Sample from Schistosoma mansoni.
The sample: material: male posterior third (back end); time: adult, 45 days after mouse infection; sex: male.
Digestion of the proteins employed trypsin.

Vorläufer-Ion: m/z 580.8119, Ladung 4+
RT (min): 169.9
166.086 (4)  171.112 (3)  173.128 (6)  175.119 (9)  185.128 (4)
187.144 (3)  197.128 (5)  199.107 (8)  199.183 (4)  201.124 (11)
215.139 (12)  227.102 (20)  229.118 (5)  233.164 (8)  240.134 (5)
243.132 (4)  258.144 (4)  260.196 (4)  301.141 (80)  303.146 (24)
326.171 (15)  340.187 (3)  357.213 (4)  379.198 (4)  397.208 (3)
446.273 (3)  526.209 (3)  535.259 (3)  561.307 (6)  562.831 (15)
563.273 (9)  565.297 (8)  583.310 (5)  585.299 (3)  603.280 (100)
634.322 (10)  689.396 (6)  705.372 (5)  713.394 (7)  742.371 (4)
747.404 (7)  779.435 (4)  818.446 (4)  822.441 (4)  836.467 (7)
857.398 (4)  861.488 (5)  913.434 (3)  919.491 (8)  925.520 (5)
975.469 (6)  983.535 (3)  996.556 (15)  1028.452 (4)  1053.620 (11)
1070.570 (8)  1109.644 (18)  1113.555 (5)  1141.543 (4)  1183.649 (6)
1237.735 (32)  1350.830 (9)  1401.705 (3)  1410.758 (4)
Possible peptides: {"EKPEVLNTPELSFFKDWLK": "very likely"}
Modified residues: none
Elemental formula: C110H166N24O31
Mass error: +1.5 ppm
Intensity explained: 13%
Bond coverage: 11 of 18
Source protein: Putative heat shock protein 70 (Hsp70)-interacting protein (G4VJJ1)
Position in protein: 18-36
Measured neutral mass: 2319.218 Da
Fragment assignments:
- 260.20: y(2)
- 446.27: y(3)
- 561.31: y(4)
- 689.40: y(5)
- 836.47: y(6)
- 983.54: y(7)
- 1070.57: y(8)
- 1183.65: y(9)
- 705.37: y(11) 2+
- 258.14: b(2)
- 583.31: b(5)
- 818.45: y(6)-H2O
- 240.13: b(2)-H2O
- 565.30: b(5)-H2O
- 340.19: b(6)-NH3 2+
- 397.21: b(7)-NH3 2+